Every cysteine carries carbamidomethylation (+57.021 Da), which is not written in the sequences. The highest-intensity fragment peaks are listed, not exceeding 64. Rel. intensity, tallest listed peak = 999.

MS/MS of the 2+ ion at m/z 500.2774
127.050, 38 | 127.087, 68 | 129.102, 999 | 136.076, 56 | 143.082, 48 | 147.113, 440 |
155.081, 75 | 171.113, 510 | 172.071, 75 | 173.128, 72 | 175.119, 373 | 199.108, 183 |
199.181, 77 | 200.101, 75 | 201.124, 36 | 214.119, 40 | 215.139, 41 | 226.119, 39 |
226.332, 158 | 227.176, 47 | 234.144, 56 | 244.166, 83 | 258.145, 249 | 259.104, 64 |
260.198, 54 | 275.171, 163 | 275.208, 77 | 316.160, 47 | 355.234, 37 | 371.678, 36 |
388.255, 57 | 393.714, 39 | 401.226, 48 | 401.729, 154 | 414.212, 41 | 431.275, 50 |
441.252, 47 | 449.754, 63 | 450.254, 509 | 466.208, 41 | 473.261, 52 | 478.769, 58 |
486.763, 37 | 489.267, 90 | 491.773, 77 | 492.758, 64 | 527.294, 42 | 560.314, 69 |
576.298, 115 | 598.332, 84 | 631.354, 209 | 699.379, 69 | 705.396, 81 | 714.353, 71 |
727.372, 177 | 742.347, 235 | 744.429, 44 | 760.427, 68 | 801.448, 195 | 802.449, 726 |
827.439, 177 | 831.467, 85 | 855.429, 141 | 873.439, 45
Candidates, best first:
1) TPPKSPSASK, probability 99%
Chemical formula: C43H74N12O15
Calculated mass: 998.5397 Da
Precursor mass error: +0.6 ppm
Matched intensity: 32%
Bond coverage: 6 of 9
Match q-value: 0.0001
Neutral mass: 998.540 Da
Fragment matches: 129.102 y1-H2O; 147.113 y1; 171.113 a2; 199.108 b2; 234.144 y2; 401.226 y8^2+; 449.754 y9^2+; 489.267 y5; 576.298 y6; 801.448 y8

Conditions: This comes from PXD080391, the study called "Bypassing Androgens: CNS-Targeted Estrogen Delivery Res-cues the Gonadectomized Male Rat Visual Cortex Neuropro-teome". The material is from Rattus norvegicus. Digest: trypsin. Mass spectrometer: Orbitrap Exploris 480.